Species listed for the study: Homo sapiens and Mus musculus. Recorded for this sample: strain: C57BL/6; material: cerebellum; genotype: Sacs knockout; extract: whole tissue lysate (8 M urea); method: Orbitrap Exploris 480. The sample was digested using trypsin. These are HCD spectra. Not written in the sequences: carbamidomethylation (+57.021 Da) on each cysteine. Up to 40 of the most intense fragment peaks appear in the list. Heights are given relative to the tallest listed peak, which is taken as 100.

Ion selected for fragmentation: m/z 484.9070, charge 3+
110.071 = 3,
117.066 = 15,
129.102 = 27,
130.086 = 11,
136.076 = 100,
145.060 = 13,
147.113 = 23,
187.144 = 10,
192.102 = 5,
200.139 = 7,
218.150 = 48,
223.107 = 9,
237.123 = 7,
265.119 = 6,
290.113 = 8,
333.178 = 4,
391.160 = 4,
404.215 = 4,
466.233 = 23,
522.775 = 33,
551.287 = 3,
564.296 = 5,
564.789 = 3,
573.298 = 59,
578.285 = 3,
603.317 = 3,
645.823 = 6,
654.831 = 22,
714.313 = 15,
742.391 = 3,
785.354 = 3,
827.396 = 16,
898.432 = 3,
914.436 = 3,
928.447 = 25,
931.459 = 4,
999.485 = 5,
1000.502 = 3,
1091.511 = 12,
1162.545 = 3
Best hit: GSYTIGRDAQADAK (high)
Molecular formula: C60H97N19O23
Precursor error: -0.9 ppm
Explained intensity: 78%
Backbone bonds with an ion: 8 of 13
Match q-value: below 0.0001
Precursor neutral mass: 1451.699 Da
Assignments:
136.076,immonium Y
573.298,y11++
218.150,y2
522.775,y10++
129.102,y1-H2O
466.233,y9++
147.113,y1
654.831,y12++
117.066,a2
145.060,b2
130.086,y1-NH3
290.113,b3-H2O
237.123,int. YT-CO
200.139,y2-H2O
265.119,int. YT
645.823,y12-H2O++
564.296,y11-H2O++
333.178,y3
404.215,y4
931.459,y9
391.160,b4-H2O
564.789,y11-NH3++
914.436,y9-NH3